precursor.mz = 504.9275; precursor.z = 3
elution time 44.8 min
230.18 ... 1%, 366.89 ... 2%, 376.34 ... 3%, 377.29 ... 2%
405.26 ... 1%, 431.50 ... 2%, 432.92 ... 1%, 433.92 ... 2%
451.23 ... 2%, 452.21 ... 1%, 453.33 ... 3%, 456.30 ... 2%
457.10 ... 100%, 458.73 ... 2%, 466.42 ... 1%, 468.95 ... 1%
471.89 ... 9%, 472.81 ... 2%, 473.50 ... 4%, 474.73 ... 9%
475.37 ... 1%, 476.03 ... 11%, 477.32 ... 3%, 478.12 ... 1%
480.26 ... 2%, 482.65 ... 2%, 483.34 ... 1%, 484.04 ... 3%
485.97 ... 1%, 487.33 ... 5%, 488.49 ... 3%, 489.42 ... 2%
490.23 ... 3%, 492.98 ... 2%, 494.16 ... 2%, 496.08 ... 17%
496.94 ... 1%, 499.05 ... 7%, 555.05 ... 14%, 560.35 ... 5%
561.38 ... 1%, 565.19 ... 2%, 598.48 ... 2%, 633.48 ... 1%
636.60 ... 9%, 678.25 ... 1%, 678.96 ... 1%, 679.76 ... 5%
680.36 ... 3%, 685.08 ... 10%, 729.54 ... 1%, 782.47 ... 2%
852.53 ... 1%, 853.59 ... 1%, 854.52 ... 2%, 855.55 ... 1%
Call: SGPYC(cam)SESIRK(tmt)
Assignment confidence: 99%
Elemental formula: C61[13C]4H106N17[15N]O21S
Calculated mass: 1511.7605 Da
Precursor error: +0.1 ppm
Explained intensity: 60%
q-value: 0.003
Protein: Lysosomal Pro-X carboxypeptidase (Prcp, Q7TMR0)
Protein positions: 227-237
Taxon: Mus musculus
Stretches of unproven order: S6-R10
Peak identities:
376.34	y1
457.10	y9^3
474.73	y6^2
476.03	y10^3
499.05	precursor-18^3
555.05	y7^2
560.35	b10-18^2
636.60	y8^2
685.08	y9^2

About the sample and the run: In terms of species, the sample is from Mus musculus. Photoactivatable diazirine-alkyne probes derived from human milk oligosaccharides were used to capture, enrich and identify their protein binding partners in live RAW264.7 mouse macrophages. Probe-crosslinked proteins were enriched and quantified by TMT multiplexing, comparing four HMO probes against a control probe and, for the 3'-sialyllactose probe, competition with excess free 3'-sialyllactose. Recorded for this sample: strain: RAW 264.7; material: macrophage cells; extract: streptavidin enrichment of probe-crosslinked proteins. Protein digestion was performed with trypsin. The method of fragmentation was CID. Expect fragment mass errors of up to 0.5 m/z.